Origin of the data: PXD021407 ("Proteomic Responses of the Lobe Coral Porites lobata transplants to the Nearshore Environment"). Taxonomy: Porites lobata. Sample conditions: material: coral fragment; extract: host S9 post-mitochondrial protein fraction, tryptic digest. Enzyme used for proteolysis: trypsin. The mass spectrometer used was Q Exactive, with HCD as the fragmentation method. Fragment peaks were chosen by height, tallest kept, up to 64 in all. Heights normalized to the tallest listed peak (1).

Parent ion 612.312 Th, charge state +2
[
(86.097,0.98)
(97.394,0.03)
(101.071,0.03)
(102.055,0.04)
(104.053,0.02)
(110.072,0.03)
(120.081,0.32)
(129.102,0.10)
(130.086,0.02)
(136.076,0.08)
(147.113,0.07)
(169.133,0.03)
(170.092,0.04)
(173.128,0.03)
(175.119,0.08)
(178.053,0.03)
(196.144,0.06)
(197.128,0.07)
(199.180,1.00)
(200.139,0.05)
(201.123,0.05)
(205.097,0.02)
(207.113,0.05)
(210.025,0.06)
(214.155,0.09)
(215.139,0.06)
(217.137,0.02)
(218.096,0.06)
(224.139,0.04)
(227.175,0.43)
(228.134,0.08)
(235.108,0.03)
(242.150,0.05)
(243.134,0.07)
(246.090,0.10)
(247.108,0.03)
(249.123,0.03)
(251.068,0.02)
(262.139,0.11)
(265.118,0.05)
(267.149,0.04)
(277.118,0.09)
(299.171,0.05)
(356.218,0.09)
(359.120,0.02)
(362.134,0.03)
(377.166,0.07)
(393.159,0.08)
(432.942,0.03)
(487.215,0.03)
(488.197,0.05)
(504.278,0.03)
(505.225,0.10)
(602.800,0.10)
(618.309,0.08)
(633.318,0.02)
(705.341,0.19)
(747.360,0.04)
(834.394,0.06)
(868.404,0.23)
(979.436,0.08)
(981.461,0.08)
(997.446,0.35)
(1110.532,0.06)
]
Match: LLEYSLQDDK
Certainty: high
Modified residues: none
Chemical formula: C54H86N12O20
Theoretical neutral mass: 1222.6081 Da
Share of listed intensity explained: 69%
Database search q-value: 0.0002
Protein match: Aminopeptidase (PLOB_00050145, A0ABN8Q1J9)
Protein positions: 890-899
Protein's organism: Porites lobata
What each peak is:
imm(L/I) 86.10
imm(Q) 101.07
imm(E) 102.06
y1-H2O 129.10
y1-NH3 130.09
imm(Y) 136.08
y1 147.11
int. SL-CO 173.13
a2 199.18
int. SL 201.12
int. LQ-CO 214.16
int. LE-CO 215.14
b2 227.18
int. LQ 242.15
int. LE 243.13
y2 262.14
b3 356.22
int. QDD 359.12
y3 377.17
y4-H2O 487.22
y4-NH3 488.20
y4 505.23
y5 618.31
y6 705.34
y7 868.40
y8-H2O 979.44
y8 997.45
y9 1110.53